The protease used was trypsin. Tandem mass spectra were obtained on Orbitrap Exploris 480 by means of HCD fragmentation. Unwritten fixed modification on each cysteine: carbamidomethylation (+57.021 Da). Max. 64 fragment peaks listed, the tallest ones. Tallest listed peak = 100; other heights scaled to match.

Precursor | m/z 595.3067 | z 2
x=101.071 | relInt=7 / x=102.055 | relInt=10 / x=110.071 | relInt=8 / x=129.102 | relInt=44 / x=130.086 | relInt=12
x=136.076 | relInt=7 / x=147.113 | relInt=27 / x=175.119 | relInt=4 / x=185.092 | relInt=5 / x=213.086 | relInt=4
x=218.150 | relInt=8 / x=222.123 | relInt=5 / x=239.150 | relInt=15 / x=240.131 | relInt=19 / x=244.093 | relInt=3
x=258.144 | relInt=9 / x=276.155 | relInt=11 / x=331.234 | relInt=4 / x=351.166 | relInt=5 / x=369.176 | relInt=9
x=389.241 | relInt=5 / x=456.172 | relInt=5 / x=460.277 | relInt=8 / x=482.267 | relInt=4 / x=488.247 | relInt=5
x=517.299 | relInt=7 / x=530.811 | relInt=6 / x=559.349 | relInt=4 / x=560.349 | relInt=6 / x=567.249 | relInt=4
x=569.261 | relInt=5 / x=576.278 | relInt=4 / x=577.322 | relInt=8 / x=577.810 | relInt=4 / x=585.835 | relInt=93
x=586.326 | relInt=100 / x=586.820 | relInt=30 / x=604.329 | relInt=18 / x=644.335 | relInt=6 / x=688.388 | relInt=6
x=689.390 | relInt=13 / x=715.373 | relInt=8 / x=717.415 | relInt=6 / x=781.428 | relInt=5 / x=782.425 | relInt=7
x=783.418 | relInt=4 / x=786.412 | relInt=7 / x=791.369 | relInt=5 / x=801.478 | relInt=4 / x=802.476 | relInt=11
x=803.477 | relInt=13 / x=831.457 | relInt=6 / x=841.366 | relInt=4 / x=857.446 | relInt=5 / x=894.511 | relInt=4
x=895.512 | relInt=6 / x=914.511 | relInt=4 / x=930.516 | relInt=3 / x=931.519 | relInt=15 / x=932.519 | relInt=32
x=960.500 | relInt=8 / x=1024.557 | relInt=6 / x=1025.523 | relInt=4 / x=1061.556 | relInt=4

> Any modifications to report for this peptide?
None to report.

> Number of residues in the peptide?
It has 11 residues.

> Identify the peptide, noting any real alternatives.
QTENLSGEIAK (prob. 0.99)

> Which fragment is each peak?
a1 (101.071) | immonium E (102.055) | y1-H2O (129.102) | y1-NH3 (130.086) | y1 (147.113) | b2-NH3 (213.086) | y2 (218.150) | internal LSG (258.144) | y3 (331.234) | b4-NH3 (456.172) | y4 (460.277) | y5 (517.299) | b5-NH3 (569.261) | y6-H2O (586.326) | y6 (604.329) | y7 (717.415) | y8 (831.457) | b8-H2O (841.366) | y9 (960.500) | y10 (1061.556)
Likely co-fragmented peptide: QKEIEVAIEK/2 at m/z 593.84, with y2 (276.155) | y3 (389.241) | y5 (559.349) | y6 (688.388) | y8 (930.516)